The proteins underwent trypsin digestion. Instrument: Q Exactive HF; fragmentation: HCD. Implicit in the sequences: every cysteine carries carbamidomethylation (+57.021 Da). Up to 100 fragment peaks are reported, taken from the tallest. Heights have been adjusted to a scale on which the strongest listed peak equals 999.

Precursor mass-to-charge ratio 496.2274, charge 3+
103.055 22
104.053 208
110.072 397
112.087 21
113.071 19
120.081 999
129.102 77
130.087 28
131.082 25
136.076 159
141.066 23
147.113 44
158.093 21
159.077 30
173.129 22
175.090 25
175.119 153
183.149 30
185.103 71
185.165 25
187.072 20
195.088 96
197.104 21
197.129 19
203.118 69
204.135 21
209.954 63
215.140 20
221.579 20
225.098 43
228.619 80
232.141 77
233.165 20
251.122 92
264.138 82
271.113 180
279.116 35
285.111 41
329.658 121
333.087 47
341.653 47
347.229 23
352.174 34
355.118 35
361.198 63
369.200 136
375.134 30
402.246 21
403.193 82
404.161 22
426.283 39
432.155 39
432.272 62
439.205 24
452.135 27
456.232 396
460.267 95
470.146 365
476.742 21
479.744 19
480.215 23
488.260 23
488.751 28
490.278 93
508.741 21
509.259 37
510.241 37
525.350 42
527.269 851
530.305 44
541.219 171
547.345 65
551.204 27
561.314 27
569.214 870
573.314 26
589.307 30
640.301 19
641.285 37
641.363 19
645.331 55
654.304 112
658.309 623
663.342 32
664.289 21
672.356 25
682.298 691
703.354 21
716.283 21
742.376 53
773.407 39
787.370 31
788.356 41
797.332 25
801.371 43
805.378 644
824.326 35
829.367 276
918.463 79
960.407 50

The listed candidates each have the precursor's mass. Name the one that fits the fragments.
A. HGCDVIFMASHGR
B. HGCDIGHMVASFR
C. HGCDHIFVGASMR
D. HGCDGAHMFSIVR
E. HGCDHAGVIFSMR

Answer A: HGCDVIFMASHGR. The number of matched b and y ions is 22 for A, 5 for B, 5 for C, 5 for D and 5 for E.

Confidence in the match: 0.99
Annotation: {"imm(M)": 104.05, "imm(H)": 110.07, "imm(R-17)": 112.09, "imm(F)": 120.08, "int(AS-28)": 131.08, "int(AS-18)": 141.07, "y1-17": 158.09, "int(AS)": 159.08, "y1": 175.12, "y3^2": 185.10, "b2": 195.09, "int(SH-28)": 197.10, "int(SH)": 225.10, "y4^2": 228.62, "y2": 232.14, "int(FM-28)": 251.12, "y5^2": 264.14, "int(FM)": 279.12, "b5^2": 285.11, "y6^2": 329.66, "int(GCD)": 333.09, "b6^2": 341.65, "y3-17": 352.17, "b3": 355.12, "y3": 369.20, "int(CDV)": 375.13, "y7^2": 403.19, "int(GCDV)": 432.16, "y4-17": 439.21, "b4-18": 452.14, "y4": 456.23, "b4": 470.15, "y5-17": 510.24, "y5": 527.27, "a5": 541.22, "b5-18": 551.20, "b5": 569.21, "y6-18": 640.30, "y6-17": 641.29, "a6": 654.30, "y6": 658.31, "b6-18": 664.29, "b6": 682.30, "y7-18": 787.37, "y7-17": 788.36, "a7": 801.37, "y7": 805.38, "b7": 829.37, "y8": 918.46, "b8": 960.41}
Probably co-isolated: RFGVEGGTGTGGQHM(ox)PFAR, charge 4, m/z 495.24; its peaks: b3 361.20, b4 460.27, y4 490.28, b5 589.31, b7 703.35